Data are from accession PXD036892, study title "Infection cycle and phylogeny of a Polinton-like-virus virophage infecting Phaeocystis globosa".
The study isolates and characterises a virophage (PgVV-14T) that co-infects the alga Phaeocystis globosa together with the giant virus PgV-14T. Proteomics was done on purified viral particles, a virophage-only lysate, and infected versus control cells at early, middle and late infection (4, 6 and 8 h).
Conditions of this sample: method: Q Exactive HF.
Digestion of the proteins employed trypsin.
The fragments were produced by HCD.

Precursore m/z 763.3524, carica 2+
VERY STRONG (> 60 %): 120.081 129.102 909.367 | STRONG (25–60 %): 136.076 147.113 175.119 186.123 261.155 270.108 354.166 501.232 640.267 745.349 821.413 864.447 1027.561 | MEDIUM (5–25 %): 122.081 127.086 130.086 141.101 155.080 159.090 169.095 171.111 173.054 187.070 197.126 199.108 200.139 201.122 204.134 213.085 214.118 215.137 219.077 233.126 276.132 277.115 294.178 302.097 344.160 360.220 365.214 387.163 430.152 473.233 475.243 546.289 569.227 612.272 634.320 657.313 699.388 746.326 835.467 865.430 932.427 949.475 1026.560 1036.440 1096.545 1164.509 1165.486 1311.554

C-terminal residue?
K, lysine.

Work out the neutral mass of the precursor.
1524.690 Da; that is (m/z − 1.00728) times 2.

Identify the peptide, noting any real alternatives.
{"DGEQFQFQADVNK": 0.99}

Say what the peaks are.
imm. F (120.081), y1-H2O+ (129.102), y1-NH3+ (130.086), y1+ (147.113), b2+ (173.054), y2+ (261.155), b3+ (302.097), y3+ (360.220), b4+ (430.152), y4+ (475.243), y5+ (546.289), y6-NH3+ (657.313), y7+ (821.413), y8+ (949.475), y9+ (1096.545)